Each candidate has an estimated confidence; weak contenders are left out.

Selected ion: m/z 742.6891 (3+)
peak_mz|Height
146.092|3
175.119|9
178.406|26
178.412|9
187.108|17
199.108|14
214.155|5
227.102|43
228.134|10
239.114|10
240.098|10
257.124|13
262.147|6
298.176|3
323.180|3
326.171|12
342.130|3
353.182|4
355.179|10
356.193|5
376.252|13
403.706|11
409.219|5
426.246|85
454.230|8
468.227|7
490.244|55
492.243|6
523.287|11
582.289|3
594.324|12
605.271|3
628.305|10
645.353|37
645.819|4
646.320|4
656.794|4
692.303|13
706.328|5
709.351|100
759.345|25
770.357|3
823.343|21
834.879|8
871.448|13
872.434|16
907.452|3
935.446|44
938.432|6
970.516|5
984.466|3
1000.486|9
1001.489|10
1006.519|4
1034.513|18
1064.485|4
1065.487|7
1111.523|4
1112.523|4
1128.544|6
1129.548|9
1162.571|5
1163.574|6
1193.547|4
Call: [TMTpro]-AM[Oxidation]ADPEVQQIMSDPAM[Oxidation]R - 0.99
Chemical formula: C85[13C]7H153N23[15N]2O32S3 | Mass error: +0.2 ppm | Intensity explained: 67% | Bond coverage: 12 of 16 | From protein: Stress-induced-phosphoprotein 1 (STIP1, P31948) | Observed mass: 2225.045 Da | Order not shown by the fragments: P5-E6, Q9-I10, P14-M16
Labelled peaks:
y1 +R 175.119
y4 +PAM[Oxidation] 490.244
y5 +D 605.271
y6 +S 692.303
y7 +M 823.343
y9 +QI 1064.485
b1 +[TMTpro]-A 376.252
b2 +M[Oxidation] 523.287
b3 +A 594.324
b4 +D 709.351
b6 +PE 935.446
b7 +V 1034.513
b8 +Q 1162.571
y4-CH4SO 426.246
y6-CH4SO 628.305
y7-CH4SO 759.345
y8-CH4SO 872.434
y9-CH4SO 1000.486
y10-CH4SO 1128.544
b4-CH4SO 645.353
b6-CH4SO 871.448
b7-CH4SO 970.516
a6 907.452
a7 1006.519
int. PEV 326.171
int. DPE 342.130
int. VQQ 356.193
int. PEVQ 454.230
int. PEVQQ 582.289
y9-CH4SO 13C 1001.489
b8 13C 1163.574

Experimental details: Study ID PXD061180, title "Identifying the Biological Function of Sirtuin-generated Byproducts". The sample material stems from Homo sapiens. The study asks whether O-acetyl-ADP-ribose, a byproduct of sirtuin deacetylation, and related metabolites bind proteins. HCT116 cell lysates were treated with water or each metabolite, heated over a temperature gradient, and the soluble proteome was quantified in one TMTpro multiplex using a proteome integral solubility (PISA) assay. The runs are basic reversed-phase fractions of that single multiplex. Experimental condition: strain: HCT116; material: cell lysate; extract: soluble fraction after 48-58 °C heat gradient; multiplexed treatments: water control, O-acetyl-ADP-ribose, ADP-ribose, nicotinamide, NAD, AMP (1 mM each). The protein sample was treated with trypsin for digestion. Acquisition details: instrument Orbitrap Fusion Lumos, fragmentation HCD.